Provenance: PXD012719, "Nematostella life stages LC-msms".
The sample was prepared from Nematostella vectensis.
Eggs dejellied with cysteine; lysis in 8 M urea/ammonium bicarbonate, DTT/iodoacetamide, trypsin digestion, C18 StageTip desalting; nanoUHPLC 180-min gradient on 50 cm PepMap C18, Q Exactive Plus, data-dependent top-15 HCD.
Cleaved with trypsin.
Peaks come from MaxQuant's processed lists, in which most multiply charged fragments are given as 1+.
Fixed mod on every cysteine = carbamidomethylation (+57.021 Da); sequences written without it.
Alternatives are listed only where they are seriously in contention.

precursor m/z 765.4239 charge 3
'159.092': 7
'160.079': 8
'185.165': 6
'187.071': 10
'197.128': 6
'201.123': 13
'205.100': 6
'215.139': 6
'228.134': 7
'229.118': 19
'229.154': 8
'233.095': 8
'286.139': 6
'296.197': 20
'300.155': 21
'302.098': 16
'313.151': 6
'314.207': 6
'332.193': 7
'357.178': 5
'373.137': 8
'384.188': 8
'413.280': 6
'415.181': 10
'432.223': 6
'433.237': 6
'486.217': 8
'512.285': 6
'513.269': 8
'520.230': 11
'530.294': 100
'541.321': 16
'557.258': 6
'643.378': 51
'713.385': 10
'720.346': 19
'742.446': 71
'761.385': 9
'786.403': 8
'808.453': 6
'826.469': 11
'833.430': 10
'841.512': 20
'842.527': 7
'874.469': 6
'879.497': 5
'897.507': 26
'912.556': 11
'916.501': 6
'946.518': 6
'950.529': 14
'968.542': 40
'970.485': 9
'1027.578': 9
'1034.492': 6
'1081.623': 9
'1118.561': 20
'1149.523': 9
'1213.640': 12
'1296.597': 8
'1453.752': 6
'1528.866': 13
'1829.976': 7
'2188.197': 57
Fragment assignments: internal DA 187.071; b2-H2O 197.128; y2-NH3 201.123; b2 215.139; internal VQ 228.134; internal DI 229.118; internal GDI 286.139; b3-H2O 296.197; internal DIA 300.155; internal DAD 302.098; internal PTN 313.151; b3 314.207; y3 332.193; internal GDIA 357.178; internal DADA 373.137; internal PTNA 384.188; b4 413.280; internal IDAD 415.181; y4 433.237; y5-H2O 512.285; y5-NH3 513.269; y5 530.294; y6 643.378; b7 713.385; y7 742.446; b8-H2O 808.453; b8 826.469; y8 841.512; b9-H2O 879.497; b9 897.507; y9 912.556; b10-H2O 950.529; b10 968.542; y10 1027.578; b11 1081.623; y12 1213.640; b15 1453.752
Leading candidate: LTVVQGDIAAIDADAVVLPTNAK
Probability correct: 99%
PTMs: none; Molecular formula: C101H172N26O34; Monoisotopic mass: 2293.2529 Da; Error: -1.3 ppm; Share of listed intensity explained: 67%; Bonds covered: 16 of 22; Order not fixed by the main ion series: L1-T2, Q5-D7, D12-A13, N21-K23